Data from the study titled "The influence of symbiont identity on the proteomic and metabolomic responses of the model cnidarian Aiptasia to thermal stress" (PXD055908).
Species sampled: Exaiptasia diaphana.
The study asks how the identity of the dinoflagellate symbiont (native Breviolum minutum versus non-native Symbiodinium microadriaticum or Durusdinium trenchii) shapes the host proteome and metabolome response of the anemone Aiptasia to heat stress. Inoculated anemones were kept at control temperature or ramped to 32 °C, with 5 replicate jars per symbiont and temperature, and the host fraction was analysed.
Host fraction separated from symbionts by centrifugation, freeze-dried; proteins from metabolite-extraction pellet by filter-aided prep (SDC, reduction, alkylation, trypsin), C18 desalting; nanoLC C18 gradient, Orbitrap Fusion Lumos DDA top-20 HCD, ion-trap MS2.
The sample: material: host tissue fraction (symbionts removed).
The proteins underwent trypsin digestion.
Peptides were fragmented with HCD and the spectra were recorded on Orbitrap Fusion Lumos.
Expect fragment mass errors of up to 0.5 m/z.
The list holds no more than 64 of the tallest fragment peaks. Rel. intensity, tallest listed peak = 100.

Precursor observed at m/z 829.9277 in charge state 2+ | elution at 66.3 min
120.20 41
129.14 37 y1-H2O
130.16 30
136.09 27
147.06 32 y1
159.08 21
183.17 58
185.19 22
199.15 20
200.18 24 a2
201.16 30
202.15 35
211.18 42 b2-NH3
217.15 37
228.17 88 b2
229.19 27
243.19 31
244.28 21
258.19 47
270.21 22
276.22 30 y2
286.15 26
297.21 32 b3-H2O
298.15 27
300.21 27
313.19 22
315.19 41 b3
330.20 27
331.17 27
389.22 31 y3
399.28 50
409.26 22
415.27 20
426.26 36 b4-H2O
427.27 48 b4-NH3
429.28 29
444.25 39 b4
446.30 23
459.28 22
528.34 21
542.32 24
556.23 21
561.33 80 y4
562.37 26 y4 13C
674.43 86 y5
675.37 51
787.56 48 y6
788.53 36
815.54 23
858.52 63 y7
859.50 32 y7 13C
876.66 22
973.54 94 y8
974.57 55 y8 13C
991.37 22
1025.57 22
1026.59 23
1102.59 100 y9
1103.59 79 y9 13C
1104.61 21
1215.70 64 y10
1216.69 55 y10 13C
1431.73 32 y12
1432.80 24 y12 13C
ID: LNSELEDAIID[+57.0215]LEK (70%)